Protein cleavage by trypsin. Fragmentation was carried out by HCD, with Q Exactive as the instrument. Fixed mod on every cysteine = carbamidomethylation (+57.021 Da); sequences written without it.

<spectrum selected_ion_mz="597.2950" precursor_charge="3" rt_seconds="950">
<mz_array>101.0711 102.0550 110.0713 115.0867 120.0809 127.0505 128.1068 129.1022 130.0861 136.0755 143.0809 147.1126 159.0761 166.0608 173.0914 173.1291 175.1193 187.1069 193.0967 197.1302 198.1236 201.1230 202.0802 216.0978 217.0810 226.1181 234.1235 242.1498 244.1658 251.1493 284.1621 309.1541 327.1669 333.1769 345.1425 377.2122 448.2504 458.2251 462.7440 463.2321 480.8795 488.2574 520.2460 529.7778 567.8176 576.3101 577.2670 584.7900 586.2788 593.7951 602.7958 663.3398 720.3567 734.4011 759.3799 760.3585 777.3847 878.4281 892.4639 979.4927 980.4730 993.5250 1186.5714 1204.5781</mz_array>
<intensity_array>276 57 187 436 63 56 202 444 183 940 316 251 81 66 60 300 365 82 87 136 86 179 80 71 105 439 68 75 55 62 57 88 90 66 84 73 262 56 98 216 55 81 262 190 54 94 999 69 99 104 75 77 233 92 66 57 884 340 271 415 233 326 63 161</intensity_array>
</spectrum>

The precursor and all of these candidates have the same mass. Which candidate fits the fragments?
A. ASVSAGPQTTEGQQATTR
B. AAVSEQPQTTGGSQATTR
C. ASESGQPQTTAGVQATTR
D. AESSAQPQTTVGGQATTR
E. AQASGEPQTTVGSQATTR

Choose B, AAVSEQPQTTGGSQATTR. Totals of matched b and y ions: 5 for A, 15 for B, 5 for C, 4 for D and 7 for E.

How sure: 0.99
Fragment matches:
imm Q: 101.0711
imm E: 102.0550
a2: 115.0867
b2: 143.0809
y1: 175.1193
GGS internal: 202.0802
TGG internal: 216.0978
b3: 242.1498
PQT-H2O internal: 309.1541
PQT internal: 327.1669
y3: 377.2122
y4: 448.2504
b5: 458.2251
y5: 576.3101
b6: 586.2788
y12-H2O++: 593.7951
y12++: 602.7958
y6: 663.3398
y7: 720.3567
y8-H2O: 759.3799
y8-NH3: 760.3585
y8: 777.3847
y9: 878.4281
y10: 979.4927
y12-H2O: 1186.5714
y12: 1204.5781